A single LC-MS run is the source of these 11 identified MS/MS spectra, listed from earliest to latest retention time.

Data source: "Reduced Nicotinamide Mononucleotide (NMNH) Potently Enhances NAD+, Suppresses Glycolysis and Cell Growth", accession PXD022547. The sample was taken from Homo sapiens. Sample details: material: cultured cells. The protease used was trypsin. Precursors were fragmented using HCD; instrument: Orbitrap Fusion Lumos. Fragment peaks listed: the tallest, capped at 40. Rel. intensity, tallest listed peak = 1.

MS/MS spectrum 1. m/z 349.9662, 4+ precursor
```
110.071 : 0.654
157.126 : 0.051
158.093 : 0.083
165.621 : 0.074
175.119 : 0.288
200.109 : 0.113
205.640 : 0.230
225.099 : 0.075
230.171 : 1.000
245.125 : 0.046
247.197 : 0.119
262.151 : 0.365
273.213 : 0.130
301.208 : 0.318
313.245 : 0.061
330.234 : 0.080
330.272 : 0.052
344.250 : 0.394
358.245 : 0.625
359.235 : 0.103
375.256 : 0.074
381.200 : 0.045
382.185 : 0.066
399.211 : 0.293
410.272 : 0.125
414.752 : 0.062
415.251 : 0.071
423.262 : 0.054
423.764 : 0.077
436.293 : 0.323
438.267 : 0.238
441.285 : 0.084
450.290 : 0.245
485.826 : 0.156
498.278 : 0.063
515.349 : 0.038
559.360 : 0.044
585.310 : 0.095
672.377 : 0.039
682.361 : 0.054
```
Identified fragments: 175.119 = y1 +R; 262.151 = y2 +S; 399.211 = y3 +H; 200.109 = y3^2; 498.278 = y4 +V; 585.310 = y5 +S; 682.361 = y6 +P; 358.245 = b2^2 +[TMT6plex]-QK[TMT6plex]; 450.290 = b4^2 +PS; 158.093 = y1-NH3; 245.125 = y2-NH3; 381.200 = y3-H2O; 382.185 = y3-NH3; 441.285 = b4-H2O^2; 330.234 = a1; 225.099 = internal-HS; 110.071 = immonium H; 230.171 = tag ion
Potential peptides:
* [TMT6plex]-QK[TMT6plex]PSVHSR [almost certain, 99%]
Source protein: YTH domain-containing protein 1 (YTHDC1, Q96MU7) | Stretches of unproven order: Q1-K2

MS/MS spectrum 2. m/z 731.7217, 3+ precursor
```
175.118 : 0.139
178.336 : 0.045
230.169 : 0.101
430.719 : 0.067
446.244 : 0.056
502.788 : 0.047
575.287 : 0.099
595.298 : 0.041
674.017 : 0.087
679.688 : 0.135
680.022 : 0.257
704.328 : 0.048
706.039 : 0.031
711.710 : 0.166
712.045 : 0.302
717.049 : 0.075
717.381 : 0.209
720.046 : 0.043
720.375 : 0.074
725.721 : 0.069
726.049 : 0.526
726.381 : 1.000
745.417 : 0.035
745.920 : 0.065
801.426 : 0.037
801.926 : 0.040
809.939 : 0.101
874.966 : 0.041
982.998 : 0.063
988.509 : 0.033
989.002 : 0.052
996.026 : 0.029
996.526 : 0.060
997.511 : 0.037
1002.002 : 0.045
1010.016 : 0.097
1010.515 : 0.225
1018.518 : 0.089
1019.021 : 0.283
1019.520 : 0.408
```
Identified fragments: 175.118 = y1 +R; 502.788 = y6^2; 745.417 = y10^2; 809.939 = y11^2 +E; 446.244 = b2 +[TMT6plex]-SE; 575.287 = b3 +E; 704.328 = b4 +E; 430.719 = b5^2 +R; 595.298 = b8^2 +VTE; 1010.016 = b13^2; 801.426 = y11-NH3^2; 725.721 = precursor-H2O^3; 726.049 = precursor-NH3^3; 230.169 = tag ion; 726.381 = precursor-NH3^3 iso1; 801.926 = y11-NH3^2 iso1; 1010.515 = b13^2 iso1
Potential peptides:
* [TMT6plex]-SEEERVTETQK[TMT6plex]NER [highly likely, 90%]
Source protein: Radixin (RDX, P35241) | Stretches of unproven order: S1-E2, V6-E8, T9-E13

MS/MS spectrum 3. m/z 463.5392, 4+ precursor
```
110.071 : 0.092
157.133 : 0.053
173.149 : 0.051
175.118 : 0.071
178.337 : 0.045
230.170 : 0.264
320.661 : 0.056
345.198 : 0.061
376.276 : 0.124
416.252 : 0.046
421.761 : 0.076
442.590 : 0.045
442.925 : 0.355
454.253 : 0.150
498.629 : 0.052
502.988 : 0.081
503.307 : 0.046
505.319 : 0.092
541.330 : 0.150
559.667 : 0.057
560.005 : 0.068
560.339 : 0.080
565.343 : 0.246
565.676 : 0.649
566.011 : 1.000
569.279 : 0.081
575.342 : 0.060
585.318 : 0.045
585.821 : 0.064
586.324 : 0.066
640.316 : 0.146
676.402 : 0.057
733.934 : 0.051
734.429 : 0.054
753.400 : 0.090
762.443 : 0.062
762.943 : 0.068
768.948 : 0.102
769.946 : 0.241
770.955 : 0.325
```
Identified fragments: 376.276 = y1 +K[TMT6plex]; 505.319 = y2 +E; 502.988 = y7^3; 345.198 = b1 +[TMT6plex]-D; 416.252 = b3^2 +K[TMT6plex]E; 230.170 = tag ion
Potential peptides:
* [TMT6plex]-DK[TMT6plex]EASK[TMT6plex]EK[TMT6plex] [highly likely, 90%]
Source protein: Bcl-2-associated transcription factor 1 (BCLAF1, Q9NYF8) | Stretches of unproven order: K2-E3, A4-K6

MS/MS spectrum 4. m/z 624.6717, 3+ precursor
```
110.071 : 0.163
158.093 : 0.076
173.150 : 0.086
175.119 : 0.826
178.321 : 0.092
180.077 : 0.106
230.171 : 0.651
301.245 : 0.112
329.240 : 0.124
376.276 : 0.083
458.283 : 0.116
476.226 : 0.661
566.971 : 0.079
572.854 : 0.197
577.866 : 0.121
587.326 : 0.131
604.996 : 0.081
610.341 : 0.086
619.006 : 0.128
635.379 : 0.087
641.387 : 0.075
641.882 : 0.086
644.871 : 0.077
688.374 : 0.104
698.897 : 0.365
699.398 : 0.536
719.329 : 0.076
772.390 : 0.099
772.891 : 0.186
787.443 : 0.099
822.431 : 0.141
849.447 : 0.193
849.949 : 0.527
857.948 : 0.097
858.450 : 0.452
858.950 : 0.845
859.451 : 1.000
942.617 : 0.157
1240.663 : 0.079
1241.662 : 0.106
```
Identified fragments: 175.119 = y1 +R; 476.226 = y3 +WD; 772.390 = y10^2; 329.240 = b1 +[TMT6plex]-V; 458.283 = b2 +E; 587.326 = b3 +E; 688.374 = b4 +T; 787.443 = b5 +V; 572.854 = b6^2 +K[TMT6plex]; 641.387 = b7^2 +H; 698.897 = b8^2 +D; 849.447 = b10^2 +WD; 158.093 = y1-NH3; 301.245 = a1; 110.071 = immonium H; 230.171 = tag ion; 699.398 = b8^2 iso1
Potential peptides:
* [TMT6plex]-VEETVK[TMT6plex]HDWDR [almost certain, 99%]
Source protein: Thioredoxin reductase 1, cytoplasmic (TXNRD1, Q16881) | Stretches of unproven order: W9-D10

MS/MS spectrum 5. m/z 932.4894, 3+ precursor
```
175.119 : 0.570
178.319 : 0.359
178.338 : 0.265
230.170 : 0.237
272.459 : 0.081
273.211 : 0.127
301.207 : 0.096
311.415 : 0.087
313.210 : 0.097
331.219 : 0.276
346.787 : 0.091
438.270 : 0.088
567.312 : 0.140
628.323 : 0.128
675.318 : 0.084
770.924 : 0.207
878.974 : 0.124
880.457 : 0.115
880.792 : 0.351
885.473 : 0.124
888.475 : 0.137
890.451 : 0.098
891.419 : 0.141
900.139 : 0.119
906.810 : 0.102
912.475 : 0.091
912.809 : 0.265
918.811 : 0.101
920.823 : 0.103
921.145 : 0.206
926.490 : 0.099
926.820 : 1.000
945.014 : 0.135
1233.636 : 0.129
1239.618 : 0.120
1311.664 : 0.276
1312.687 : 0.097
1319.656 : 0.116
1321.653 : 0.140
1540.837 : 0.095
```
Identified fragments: 175.119 = y1 +R; 331.219 = y2 +R; 628.323 = y10^2; 301.207 = b1 +[TMT6plex]-A; 438.270 = b2 +H; 567.312 = b3 +E; 1540.837 = b10; 770.924 = b10^2; 313.210 = y2-H2O; 891.419 = y7-NH3; 1239.618 = y19-NH3^2; 878.974 = b12-H2O^2; 273.211 = a1; 926.490 = precursor-H2O^3; 926.820 = precursor-NH3^3; 230.170 = tag ion
Potential peptides:
* [TMT6plex]-AHESVVK[TMT6plex]SEDFSLPAYMDRR [highly likely, 90%]
Source protein: Cytochrome c oxidase subunit 4 isoform 1, mitochondrial (COX4I1, P13073) | Stretches of unproven order: S4-D10, F11-D18

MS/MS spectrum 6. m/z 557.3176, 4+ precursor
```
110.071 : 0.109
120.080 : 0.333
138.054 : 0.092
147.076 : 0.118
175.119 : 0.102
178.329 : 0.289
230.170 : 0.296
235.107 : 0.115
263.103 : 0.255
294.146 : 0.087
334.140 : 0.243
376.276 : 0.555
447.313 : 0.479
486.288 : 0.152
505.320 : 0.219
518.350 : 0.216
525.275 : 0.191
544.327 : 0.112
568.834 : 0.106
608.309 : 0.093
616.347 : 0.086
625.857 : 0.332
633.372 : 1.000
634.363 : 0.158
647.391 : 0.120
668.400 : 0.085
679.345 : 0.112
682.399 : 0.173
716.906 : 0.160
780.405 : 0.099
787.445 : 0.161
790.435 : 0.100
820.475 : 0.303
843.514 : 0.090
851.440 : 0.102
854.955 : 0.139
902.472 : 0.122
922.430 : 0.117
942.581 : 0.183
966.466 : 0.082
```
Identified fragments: 376.276 = y1 +K[TMT6plex]; 447.313 = y2 +A; 518.350 = y3 +A; 647.391 = y4 +E; 544.327 = b4; 843.514 = b7 +ISV; 942.581 = b8 +V; 568.834 = b10^2 +HG; 625.857 = b11^2 +N; 682.399 = b12^2 +L; 790.435 = b14^2 +SE; 854.955 = b15^2 +E; 716.906 = b13-H2O^2; 110.071 = immonium H; 230.170 = tag ion
Potential peptides:
* [TMT6plex]-AGVSISVVHGNLSEEAAK[TMT6plex] [almost certain, 99%]
Source protein: Oxygen-dependent coproporphyrinogen-III oxidase, mitochondrial (CPOX, P36551) | Stretches of unproven order: A1-S4, I5-V7, H9-G10, S13-E14

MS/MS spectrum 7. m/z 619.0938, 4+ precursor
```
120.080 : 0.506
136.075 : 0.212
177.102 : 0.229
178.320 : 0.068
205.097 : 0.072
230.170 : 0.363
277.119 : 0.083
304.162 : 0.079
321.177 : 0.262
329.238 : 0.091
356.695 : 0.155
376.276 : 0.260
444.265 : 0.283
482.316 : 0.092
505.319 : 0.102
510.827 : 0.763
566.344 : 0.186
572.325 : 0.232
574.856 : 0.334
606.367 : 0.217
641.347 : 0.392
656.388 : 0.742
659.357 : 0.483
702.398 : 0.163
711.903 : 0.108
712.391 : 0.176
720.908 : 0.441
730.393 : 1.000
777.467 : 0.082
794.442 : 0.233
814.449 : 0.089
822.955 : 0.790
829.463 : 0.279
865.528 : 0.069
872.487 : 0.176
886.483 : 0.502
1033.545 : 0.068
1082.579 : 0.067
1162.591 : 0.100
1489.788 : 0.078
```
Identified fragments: 376.276 = y1 +K[TMT6plex]; 505.319 = y2 +E; 606.367 = y3 +T; 482.316 = y4^2 +K[TMT6plex]; 510.827 = y5^2 +G; 574.856 = y6^2 +Q; 656.388 = y7^2 +Y; 720.908 = y8^2 +E; 794.442 = y9^2 +F; 822.955 = y10^2 +G; 872.487 = y11^2 +V; 329.238 = b1 +[TMT6plex]-V; 444.265 = b2 +D; 572.325 = b3 +Q; 659.357 = b4 +S; 730.393 = b5 +A; 829.463 = b6 +V; 886.483 = b7 +G; 1033.545 = b8 +F; 1162.591 = b9 +E; 566.344 = y6-NH3^2; 711.903 = y8-H2O^2; 641.347 = b4-H2O; 702.398 = a5; 177.102 = internal-GF-CO; 205.097 = internal-GF; 277.119 = internal-FE; 120.080 = immonium F; 136.075 = immonium Y; 230.170 = tag ion
Potential peptides:
* [TMT6plex]-VDQSAVGFEYQGK[TMT6plex]TEK[TMT6plex] [almost certain, 99%]
Source protein: Src substrate cortactin (CTTN, Q14247) | Stretches of unproven order: none

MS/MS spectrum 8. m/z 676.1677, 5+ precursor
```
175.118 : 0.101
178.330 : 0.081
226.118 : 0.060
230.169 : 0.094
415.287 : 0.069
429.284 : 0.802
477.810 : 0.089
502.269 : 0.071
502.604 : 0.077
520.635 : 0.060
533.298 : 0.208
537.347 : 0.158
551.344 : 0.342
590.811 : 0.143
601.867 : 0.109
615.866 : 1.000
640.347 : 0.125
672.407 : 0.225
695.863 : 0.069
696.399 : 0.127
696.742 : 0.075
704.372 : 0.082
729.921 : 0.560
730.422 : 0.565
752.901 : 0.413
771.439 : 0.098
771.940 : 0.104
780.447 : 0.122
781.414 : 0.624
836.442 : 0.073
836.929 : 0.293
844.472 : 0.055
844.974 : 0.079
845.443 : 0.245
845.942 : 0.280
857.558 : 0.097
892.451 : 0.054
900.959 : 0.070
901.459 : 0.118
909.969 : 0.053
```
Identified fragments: 175.118 = y1 +R; 226.118 = y3^2 +FE; 533.298 = y6^2 +K[TMT6plex]EQ; 590.811 = y7^2 +D; 640.347 = y8^2 +V; 704.372 = y9^2 +Q; 752.901 = y10^2 +P; 502.269 = y10^3; 781.414 = y11^2 +G; 845.443 = y12^2 +Q; 857.558 = b4; 429.284 = b4^2; 477.810 = b5^2 +P; 551.344 = b6^2 +F; 615.866 = b7^2 +E; 672.407 = b8^2 +L; 729.921 = b9^2 +D; 780.447 = b10^2 +T; 844.472 = b11^2 +Q; 695.863 = y9-NH3^2; 836.442 = y12-H2O^2; 836.929 = y12-NH3^2; 900.959 = y13-NH3^2; 771.439 = b10-H2O^2; 230.169 = tag ion; 502.604 = y10^3 iso1; 730.422 = b9^2 iso1; 771.940 = b10-H2O^2 iso1; 844.974 = b11^2 iso1; 845.942 = y12^2 iso1; 901.459 = y13-NH3^2 iso1
Potential peptides:
* [TMT6plex]-K[TMT6plex]VGNPFELDTQQGPQVDK[TMT6plex]EQFER [almost certain, 99%]
Source protein: Aldehyde dehydrogenase X, mitochondrial (ALDH1B1, P30837) | Stretches of unproven order: K1-N4, K18-Q20, F21-E22

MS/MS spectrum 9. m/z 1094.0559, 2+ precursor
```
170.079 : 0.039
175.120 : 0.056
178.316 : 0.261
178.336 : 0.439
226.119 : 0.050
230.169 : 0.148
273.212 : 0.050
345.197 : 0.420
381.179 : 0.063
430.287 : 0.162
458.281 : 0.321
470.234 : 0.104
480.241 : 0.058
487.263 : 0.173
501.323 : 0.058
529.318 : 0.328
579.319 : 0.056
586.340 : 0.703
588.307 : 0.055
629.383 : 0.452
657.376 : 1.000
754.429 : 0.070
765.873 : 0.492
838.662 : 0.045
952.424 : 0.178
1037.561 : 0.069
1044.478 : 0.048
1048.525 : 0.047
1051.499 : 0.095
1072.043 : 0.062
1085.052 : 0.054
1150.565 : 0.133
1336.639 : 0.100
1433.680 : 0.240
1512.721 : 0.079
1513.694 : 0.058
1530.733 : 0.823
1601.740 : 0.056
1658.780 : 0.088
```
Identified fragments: 175.120 = y1 +R; 487.263 = y4 +PQS; 588.307 = y5 +T; 952.424 = y8 +GC[Carbamidomethyl]F; 1051.499 = y9 +V; 1150.565 = y10 +V; 1336.639 = y12 +GE; 1433.680 = y13 +P; 1530.733 = y14 +P; 765.873 = y14^2; 1658.780 = y16 +GA; 345.197 = b1 +[TMT6plex]-D; 458.281 = b2 +L; 529.318 = b3 +A; 586.340 = b4 +G; 657.376 = b5 +A; 754.429 = b6 +P; 470.234 = y4-NH3; 1512.721 = y14-H2O; 430.287 = a2; 501.323 = a3; 629.383 = a5; 1085.052 = precursor-H2O^2; 226.119 = internal-PQ; 381.179 = internal-PPGE; 230.169 = tag ion
Potential peptides:
* [TMT6plex]-DLAGAPPGEVVGC[Carbamidomethyl]FTPQSR [almost certain, 99%]
Source protein: Plakophilin-3 (PKP3, Q9Y446) | Stretches of unproven order: G8-E9, G12-F14, P16-S18

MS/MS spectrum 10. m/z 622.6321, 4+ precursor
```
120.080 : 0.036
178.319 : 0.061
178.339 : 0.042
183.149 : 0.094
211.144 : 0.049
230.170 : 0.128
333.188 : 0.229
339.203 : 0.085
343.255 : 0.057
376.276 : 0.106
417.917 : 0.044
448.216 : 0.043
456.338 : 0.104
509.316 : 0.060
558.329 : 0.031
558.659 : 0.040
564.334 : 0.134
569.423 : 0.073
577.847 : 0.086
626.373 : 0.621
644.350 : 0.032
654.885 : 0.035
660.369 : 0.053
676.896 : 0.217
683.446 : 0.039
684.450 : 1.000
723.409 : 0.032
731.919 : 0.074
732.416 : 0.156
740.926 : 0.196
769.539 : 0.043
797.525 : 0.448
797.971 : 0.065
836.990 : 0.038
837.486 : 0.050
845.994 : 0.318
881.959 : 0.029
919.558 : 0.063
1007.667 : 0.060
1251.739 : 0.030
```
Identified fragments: 333.188 = y3 +TGR; 448.216 = y4 +D; 660.369 = y6 +LV; 509.316 = y7^2 +K[TMT6plex]; 577.847 = y8^2 +H; 1251.739 = y9 +P; 626.373 = y9^2; 417.917 = y9^3; 676.896 = y10^2 +T; 740.926 = y11^2 +Q; 845.994 = y13^2 +PL; 564.334 = y13^3; 343.255 = b1 +[TMT6plex]-L; 456.338 = b2 +L; 569.423 = b3 +L; 684.450 = b4 +D; 1007.667 = b7 +IPL; 731.919 = y11-H2O^2; 732.416 = y11-NH3^2; 836.990 = y13-H2O^2; 837.486 = y13-NH3^2; 183.149 = internal-IP-CO; 211.144 = internal-IP; 339.203 = internal-PLQ; 919.558 = internal-PHK[TMT6plex]LVD; 230.170 = tag ion
Potential peptides:
* [TMT6plex]-LLLDIPLQTPHK[TMT6plex]LVDTGR [almost certain, 99%]
Stretches of unproven order: P6-L7, L13-V14, T16-R18

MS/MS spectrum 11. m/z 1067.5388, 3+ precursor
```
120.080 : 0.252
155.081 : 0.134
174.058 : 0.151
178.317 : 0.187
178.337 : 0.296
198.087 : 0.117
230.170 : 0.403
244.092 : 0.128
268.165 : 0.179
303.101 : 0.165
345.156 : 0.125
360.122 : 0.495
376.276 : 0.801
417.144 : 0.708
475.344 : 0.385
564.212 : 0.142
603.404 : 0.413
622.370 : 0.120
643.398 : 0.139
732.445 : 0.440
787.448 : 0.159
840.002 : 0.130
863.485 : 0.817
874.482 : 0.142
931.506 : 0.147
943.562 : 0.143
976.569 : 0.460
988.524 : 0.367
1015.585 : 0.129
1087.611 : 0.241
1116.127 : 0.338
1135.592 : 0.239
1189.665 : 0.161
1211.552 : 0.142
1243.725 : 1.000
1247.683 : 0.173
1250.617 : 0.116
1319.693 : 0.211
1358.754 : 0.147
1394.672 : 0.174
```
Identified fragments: 376.276 = y1 +K[TMT6plex]; 475.344 = y2 +V; 603.404 = y3 +Q; 732.445 = y4 +E; 863.485 = y5 +M; 976.569 = y6 +I; 1243.725 = y9 +PGL; 622.370 = y9^2; 1358.754 = y10 +D; 943.562 = y13^2 +GK[TMT6plex]L; 1015.585 = y15^2 +GS; 1087.611 = y17^2 +GS; 1116.127 = y18^2 +G; 1189.665 = y19^2 +F; 174.058 = b1 +[Acetyl]-M; 303.101 = b2 +E; 360.122 = b3 +G; 417.144 = b4 +G; 564.212 = b5 +F; 155.081 = internal-PG; 244.092 = internal-EGG; 268.165 = internal-PGL; 643.398 = internal-GK[TMT6plex]LD; 120.080 = immonium F; 230.170 = tag ion
Potential peptides:
* [Acetyl]-MEGGFGSDFGGSGSGK[TMT6plex]LDPGLIMEQVK[TMT6plex] [almost certain, 99%]
Source protein: Mitochondrial import inner membrane translocase subunit Tim13 (TIMM13, Q9Y5L4) | Stretches of unproven order: G6-D8, G11-S12, G13-S14, G15-L17, P19-L21